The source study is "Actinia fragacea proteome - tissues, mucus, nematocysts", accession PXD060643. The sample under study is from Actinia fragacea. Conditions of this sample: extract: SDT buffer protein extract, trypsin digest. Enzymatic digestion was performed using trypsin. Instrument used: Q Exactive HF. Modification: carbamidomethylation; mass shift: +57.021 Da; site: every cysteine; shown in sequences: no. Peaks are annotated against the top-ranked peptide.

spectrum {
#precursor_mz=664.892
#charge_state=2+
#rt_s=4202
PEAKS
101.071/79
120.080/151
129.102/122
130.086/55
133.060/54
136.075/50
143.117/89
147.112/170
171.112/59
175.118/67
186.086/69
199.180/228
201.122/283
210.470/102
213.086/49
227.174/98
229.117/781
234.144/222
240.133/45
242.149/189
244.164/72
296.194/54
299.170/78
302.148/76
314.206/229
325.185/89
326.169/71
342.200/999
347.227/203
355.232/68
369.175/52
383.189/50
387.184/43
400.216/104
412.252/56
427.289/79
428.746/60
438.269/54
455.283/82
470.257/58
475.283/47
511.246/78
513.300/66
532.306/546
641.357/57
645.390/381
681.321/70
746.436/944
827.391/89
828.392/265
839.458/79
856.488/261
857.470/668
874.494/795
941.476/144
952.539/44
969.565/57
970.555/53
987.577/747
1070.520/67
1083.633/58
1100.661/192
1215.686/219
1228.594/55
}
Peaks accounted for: 101.07 -> Imm-Q | 129.10 -> y1-H2O | 130.09 -> y1-NH3 | 143.12 -> int LG-CO | 147.11 -> y1 | 171.11 -> int LG | 186.09 -> int GQ | 199.18 -> int II-CO | 201.12 -> a2 | 227.17 -> int II | 229.12 -> b2 | 234.14 -> y2 | 242.15 -> int IQ | 299.17 -> int LGQ | 314.21 -> a3 | 342.20 -> b3 | 347.23 -> y3 | 355.23 -> int IIQ | 400.22 -> int QTLG | 412.25 -> int LGQL | 427.29 -> a4 | 428.75 -> y8-H2O++ | 455.28 -> b4 | 470.26 -> int DIIQ | 475.28 -> y4 | 532.31 -> y5 | 645.39 -> y6 | 746.44 -> y7 | 856.49 -> y8-H2O | 857.47 -> y8-NH3 | 874.49 -> y8 | 969.57 -> y9-H2O | 970.56 -> y9-NH3 | 987.58 -> y9 | 1083.63 -> y10-NH3 | 1100.66 -> y10 | 1215.69 -> y11
Assignment: IDIIQTLGQLSK - very high
Mods: none | Calculated monoisotopic mass: 1327.7711 Da | Intensity explained: 82% | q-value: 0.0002 | Protein match: Dynein heavy chain 8, axonemal-like (LOC116295803, A0A6P8HT80) | Protein positions: 528-539 | Order taken from the database: none